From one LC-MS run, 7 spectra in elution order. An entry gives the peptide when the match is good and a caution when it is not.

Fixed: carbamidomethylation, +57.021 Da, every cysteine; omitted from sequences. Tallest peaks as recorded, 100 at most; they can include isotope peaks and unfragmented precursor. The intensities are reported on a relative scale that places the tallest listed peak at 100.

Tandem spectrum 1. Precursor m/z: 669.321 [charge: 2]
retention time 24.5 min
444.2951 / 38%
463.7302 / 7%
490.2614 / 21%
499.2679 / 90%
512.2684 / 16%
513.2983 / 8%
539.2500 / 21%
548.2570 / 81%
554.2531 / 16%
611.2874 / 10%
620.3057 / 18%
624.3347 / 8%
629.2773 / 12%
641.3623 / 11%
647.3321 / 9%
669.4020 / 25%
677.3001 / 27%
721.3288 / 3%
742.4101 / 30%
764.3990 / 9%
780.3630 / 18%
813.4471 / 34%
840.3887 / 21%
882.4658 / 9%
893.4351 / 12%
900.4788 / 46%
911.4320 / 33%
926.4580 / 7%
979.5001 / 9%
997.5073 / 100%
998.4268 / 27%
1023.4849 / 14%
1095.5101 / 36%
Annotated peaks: 611.29 y5; 840.39 y7 +TQ; 911.43 y8 +A; 1095.51 y10 +PS; 548.26 y10++; 513.30 y5-H3PO4; 641.36 y6-H3PO4; 721.33 y6-H2O; 742.41 y7-H3PO4; 813.45 y8-H3PO4; 900.48 y9-H3PO4; 499.27 y10-H3PO4++; 539.25 y10-H2O++; 893.44 b9-H3PO4
Top hit: EIPSATQS(+79.97)PISK, probability 0.80; or EIPSATQSPIS(+79.97)K, probability 0.15
Species: Homo sapiens

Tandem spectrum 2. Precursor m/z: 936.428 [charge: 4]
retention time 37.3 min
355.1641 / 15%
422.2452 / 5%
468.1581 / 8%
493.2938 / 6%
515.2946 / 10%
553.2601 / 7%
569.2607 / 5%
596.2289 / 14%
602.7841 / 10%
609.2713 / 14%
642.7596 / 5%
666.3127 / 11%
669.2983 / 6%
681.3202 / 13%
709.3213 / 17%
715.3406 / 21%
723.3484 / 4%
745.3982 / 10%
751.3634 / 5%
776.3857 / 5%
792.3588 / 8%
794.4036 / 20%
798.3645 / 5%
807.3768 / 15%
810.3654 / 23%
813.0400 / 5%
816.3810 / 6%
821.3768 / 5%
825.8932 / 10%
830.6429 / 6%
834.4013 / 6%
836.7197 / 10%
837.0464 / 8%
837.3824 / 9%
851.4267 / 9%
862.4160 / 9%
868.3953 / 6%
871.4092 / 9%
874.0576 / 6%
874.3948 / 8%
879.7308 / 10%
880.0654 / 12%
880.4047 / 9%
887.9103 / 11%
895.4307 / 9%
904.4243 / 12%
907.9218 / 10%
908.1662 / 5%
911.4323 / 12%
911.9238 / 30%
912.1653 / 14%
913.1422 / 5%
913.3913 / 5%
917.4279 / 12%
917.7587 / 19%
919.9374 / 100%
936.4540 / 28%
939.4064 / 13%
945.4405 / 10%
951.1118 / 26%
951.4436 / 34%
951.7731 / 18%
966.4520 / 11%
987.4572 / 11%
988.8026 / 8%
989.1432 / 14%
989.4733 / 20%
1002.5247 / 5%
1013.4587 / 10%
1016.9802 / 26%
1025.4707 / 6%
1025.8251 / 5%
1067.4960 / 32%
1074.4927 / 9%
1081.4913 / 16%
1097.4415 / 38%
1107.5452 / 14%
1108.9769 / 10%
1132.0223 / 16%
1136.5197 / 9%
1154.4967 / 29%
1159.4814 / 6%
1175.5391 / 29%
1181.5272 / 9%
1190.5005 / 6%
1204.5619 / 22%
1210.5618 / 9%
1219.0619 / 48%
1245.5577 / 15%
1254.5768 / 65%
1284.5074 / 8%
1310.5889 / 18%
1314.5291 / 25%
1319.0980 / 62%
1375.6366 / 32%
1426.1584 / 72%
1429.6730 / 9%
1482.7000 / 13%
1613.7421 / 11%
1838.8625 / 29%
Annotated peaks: 422.25 y3 +FQK; 851.43 y7; 966.45 y8 +D; 1067.50 y9 +T; 1204.56 y10 +H; 602.78 y10++; 1429.67 y12 +PQ; 715.34 y12++; 1613.74 y14 +PS; 807.38 y14++; 871.41 y16++ +GA; 1838.86 y17 +P; 919.94 y17++; 1016.98 y19++ +GH; 1081.49 y20++ +E; 1132.02 y21++ +T; 1175.54 y22++ +S; 1219.06 y23++ +S; 813.04 y23+++; 1254.58 y24++ +A; 836.72 y24+++; 1319.10 y25++ +E; 879.73 y25+++; 1375.64 y26++ +L; 917.43 y26+++; 1426.16 y27++ +T; 951.11 y27+++; 1482.70 y28++ +I; 988.80 y28+++; 1074.49 y30+++ +EQ; 1181.53 y33+++ +S(+79.97)GP; 834.40 y7-NH3; 862.42 y16-H2O++; 911.43 y17-NH3++; 1245.56 y24-H2O++; 1310.59 y25-NH3++; 553.26 b6-H3PO4; 681.32 b7-H3PO4; 794.40 b8-H3PO4; 911.92 prec-H3PO4++++; 355.16 int PEQ; 880.07 y25+++ M+1; 880.40 y25+++ M+2; 917.76 y26+++ M+1; 951.44 y27+++ M+1; 951.77 y27+++ M+2; 989.14 y28+++ M+1; 989.47 y28+++ M+2
Top hit: LSS(+79.97)GPEQITLEASSTEGHPGAPSPQHTDQTEAFQK, probability 0.50; or LS(+79.97)SGPEQITLEASSTEGHPGAPSPQHTDQTEAFQK, probability 0.45
Species: Homo sapiens

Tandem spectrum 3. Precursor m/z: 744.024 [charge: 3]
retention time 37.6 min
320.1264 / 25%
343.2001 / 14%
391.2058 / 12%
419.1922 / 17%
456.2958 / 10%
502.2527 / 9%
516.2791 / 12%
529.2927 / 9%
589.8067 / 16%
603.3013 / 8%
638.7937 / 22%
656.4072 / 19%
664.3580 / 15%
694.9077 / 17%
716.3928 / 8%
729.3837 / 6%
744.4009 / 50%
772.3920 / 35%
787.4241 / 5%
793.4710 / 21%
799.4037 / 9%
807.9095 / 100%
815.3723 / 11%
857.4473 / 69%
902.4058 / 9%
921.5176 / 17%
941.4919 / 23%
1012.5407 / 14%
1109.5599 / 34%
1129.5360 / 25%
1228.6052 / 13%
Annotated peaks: 456.30 y4; 656.41 y6 +SI; 793.47 y7 +H; 921.52 y8 +Q; 664.36 y11++ +YDK; 772.39 y13++ +SE; 807.91 y14++ +A; 857.45 y15++ +V; 799.40 y14-NH3++; 941.49 y17-H3PO4++; 320.13 b3-H3PO4; 419.19 b4-H3PO4
Top hit: SYS(+79.97)VVASEYDKQHSILPAR, probability 0.90; or S(+79.97)YSVVASEYDKQHSILPAR, probability 0.05
Theoretical neutral mass: 2229.0467 Da; Bonds covered: 8 of 18; Species: Homo sapiens; Stretches of unproven order: S1-V4, S7-E8, Y9-K11, S14-I15, L16-R19

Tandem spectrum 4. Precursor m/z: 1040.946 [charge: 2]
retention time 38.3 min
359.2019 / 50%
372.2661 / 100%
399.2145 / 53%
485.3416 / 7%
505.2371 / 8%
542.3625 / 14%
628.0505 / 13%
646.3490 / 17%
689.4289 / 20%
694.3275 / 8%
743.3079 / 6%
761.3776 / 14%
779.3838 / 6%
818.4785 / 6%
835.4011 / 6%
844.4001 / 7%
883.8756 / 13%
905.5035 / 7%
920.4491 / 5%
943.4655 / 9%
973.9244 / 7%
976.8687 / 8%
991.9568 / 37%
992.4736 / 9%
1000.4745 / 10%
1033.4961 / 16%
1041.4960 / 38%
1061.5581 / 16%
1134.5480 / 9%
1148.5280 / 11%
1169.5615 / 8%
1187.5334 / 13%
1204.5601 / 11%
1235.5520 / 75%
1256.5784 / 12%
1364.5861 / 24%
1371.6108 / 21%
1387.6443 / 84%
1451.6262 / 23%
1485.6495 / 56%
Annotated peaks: 485.34 y4; 542.36 y5 +G; 689.43 y6 +F; 818.48 y7 +E; 905.50 y8 +S; 1187.53 y10 +S(+79.97)D; 743.31 y13-H3PO4++; 991.96 prec-H3PO4++
Top hit: VVEAVNS(+79.97)DS(+79.97)DSEFGIPKK, probability 0.80; or VVEAVNS(+79.97)DSDS(+79.97)EFGIPKK, probability 0.10
Species: Homo sapiens

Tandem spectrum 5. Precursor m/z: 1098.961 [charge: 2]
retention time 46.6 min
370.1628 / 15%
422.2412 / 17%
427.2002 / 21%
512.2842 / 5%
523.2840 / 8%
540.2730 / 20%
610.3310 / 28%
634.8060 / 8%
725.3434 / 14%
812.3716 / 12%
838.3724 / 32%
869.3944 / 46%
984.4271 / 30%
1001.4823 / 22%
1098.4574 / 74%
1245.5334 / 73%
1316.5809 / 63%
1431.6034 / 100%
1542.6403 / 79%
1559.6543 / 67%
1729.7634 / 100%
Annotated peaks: 422.24 y3 +FQK; 523.28 y4 +T; 610.33 y5 +S; 725.34 y6 +D; 812.37 y7 +S; 869.39 y8 +G; 984.43 y9 +D; 1245.53 y11 +FN; 1316.58 y12 +A; 1431.60 y13 +D; 1559.65 y14 +Q; 1729.76 y16 +GI; 1542.64 y14-NH3; 427.20 b5-H3PO4; 540.27 b6-H3PO4; 1001.48 b10-H3PO4
Top hit: S(+79.97)NSVGIQDAFNDGSDSTFQK, probability 0.55; or SNS(+79.97)VGIQDAFNDGSDSTFQK, probability 0.45
Species: Homo sapiens

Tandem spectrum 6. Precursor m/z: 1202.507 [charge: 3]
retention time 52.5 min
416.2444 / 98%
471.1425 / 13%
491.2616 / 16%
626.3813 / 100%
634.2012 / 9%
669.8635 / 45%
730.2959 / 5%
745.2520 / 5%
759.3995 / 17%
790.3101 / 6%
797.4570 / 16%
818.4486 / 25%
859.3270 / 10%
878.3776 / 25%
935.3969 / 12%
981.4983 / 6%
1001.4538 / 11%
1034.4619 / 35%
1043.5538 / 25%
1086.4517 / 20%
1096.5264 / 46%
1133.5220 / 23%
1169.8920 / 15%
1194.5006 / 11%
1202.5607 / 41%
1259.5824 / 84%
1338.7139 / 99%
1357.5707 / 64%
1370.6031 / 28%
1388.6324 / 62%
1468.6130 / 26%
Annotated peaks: 416.24 y4; 626.38 y6 +PI; 797.46 y8 +GN; 1194.50 y11 +DS(+79.97)D; 1357.57 y12 +Y; 878.38 b8; 935.40 b9 +G; 1034.46 b10 +V; 1133.52 b11 +V; 981.50 y10-H3PO4; 491.26 y10-H3PO4++; 1096.53 y11-H3PO4; 1259.58 y12-H3PO4; 1388.63 y13-H3PO4; 1468.61 y13-H2O; 790.31 b7-NH3
Top hit: YMAENPTAGVVQEEEEDNLEYDS(+79.97)DGNPIAPTK, probability 0.90
Theoretical neutral mass: 3604.5076 Da; Bonds covered: 9 of 31; Species: Homo sapiens; Stretches of unproven order: Y1-A8, Q12-E20, D22-D24, G25-N26, P27-I28, A29-K32

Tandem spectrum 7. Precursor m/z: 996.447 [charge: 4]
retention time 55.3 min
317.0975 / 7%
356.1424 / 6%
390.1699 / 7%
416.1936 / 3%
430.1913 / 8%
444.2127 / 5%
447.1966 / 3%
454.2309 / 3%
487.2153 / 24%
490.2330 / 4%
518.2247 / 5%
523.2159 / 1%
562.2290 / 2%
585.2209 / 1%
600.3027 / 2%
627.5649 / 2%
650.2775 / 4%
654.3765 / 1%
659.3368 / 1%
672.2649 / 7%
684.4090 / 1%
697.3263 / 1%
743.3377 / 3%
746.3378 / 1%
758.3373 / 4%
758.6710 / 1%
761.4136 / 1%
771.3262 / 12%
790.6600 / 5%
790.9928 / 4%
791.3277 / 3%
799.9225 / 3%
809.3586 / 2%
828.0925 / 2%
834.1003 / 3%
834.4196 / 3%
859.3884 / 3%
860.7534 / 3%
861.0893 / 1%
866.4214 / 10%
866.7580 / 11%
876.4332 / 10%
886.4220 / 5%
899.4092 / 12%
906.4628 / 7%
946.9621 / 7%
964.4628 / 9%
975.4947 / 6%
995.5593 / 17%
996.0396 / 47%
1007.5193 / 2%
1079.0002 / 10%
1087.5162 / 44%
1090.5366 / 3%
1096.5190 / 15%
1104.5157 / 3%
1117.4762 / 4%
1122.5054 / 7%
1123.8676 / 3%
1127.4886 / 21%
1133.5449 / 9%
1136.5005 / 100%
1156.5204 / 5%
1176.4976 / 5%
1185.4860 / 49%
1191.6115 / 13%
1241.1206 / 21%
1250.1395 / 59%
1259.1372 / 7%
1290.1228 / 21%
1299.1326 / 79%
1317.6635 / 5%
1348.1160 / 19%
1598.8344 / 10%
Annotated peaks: 906.46 y8; 1007.52 y9 +T; 1317.66 y11 +YF; 659.34 y11++; 1598.83 y14 +PAL; 799.92 y14++; 758.34 y19+++; 1348.12 y23++; 390.17 b3 +M(+15.99)EL; 447.20 b4 +G; 518.22 b5 +A; 834.42 y15-H3PO4++; 1299.13 y23-H3PO4++; 454.23 b5-CH4SO; 490.23 a5; 416.19 int MGQV; 672.26 int PEEMGQ; 758.67 y19+++ M+1
Top hit: M(+15.99)ELGAPEEMGQVPPLDS(+79.97)RPSS(+79.97)PALYFTHDASLVHK, probability 0.45; or M(+15.99)ELGAPEEMGQVPPLDSRPS(+79.97)S(+79.97)PALYFTHDASLVHK, probability 0.40; or M(+15.99)ELGAPEEMGQVPPLDS(+79.97)RPS(+79.97)SPALYFTHDASLVHK, probability 0.05
Species: Homo sapiens

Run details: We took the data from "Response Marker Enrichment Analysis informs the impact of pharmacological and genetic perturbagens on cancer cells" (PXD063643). The sample comes from Homo sapiens. Sample conditions: strain: P31/FUJ; material: acute myeloid leukaemia cell line cells; health: acute myeloid leukaemia; treatment: cytarabine; dose: 2 µM; time: 2 h; extract: phosphopeptide enrichment (TiO2). The sample was digested using trypsin. The data come from Q Exactive.